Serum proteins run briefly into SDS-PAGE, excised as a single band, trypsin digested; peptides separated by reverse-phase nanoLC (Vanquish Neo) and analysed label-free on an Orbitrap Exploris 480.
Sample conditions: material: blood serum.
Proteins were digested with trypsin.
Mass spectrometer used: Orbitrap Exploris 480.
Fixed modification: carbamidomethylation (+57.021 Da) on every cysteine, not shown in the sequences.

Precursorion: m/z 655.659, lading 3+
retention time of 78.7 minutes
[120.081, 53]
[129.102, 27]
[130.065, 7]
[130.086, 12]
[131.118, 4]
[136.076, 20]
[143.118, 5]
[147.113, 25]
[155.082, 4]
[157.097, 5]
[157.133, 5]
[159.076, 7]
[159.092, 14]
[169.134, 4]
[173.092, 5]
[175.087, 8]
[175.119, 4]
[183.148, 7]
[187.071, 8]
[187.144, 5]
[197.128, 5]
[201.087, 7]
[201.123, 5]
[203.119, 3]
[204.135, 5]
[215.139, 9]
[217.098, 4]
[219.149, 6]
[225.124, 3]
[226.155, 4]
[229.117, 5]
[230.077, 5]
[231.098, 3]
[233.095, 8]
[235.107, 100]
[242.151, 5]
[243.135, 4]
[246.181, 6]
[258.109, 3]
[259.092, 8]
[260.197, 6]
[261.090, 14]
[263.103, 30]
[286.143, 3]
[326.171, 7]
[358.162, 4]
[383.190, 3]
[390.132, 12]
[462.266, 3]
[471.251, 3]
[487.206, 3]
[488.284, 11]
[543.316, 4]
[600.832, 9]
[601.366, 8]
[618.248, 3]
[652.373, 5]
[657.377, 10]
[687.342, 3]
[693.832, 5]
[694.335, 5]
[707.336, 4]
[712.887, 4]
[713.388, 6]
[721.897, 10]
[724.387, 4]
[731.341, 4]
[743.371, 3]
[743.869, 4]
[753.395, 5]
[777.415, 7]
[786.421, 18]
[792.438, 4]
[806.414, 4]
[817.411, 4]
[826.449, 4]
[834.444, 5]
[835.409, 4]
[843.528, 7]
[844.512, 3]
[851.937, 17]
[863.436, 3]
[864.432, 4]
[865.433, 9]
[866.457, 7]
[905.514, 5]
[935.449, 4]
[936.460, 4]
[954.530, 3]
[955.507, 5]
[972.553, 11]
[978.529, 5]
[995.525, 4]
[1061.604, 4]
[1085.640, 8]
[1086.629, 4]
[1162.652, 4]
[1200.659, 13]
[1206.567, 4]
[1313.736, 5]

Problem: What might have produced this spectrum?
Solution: DFMEEIDLENKINQVK - near certain

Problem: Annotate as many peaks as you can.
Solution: {"F immonium": 120.081, "y1-H2O": 129.102, "y1-NH3": 130.086, "y1": 147.113, "internal ID-CO": 201.123, "internal EI-CO": 215.139, "internal EI-H2O": 225.124, "internal ID": 229.117, "internal EE-CO": 231.098, "internal ME-CO": 233.095, "a2": 235.107, "internal EI": 243.135, "y2": 246.181, "internal EE": 259.092, "internal ME": 261.090, "b2": 263.103, "internal EID": 358.162, "internal MEE": 390.132, "y4-NH3": 471.251, "internal EEID": 487.206, "y4": 488.284, "y9++": 543.316, "y10++": 600.832, "y5": 601.366, "y11++": 657.377, "y12-H2O++": 712.887, "y12-NH3++": 713.388, "y12++": 721.897, "y13-H2O++": 777.415, "y13++": 786.421, "y14++": 851.937, "y8-H2O": 954.530, "y8": 972.553, "y9": 1085.640, "y10": 1200.659, "y11": 1313.736}

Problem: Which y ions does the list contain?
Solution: y1, y2, y4, y5, y8, y9, y10, y11, y12, y13 and y14.

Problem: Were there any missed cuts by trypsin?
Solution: Yes; the enzyme missed 1, after K11.

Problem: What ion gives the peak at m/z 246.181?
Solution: The ion y2 accounts for m/z 246.181: the last 2 residues (VK), charge 1+.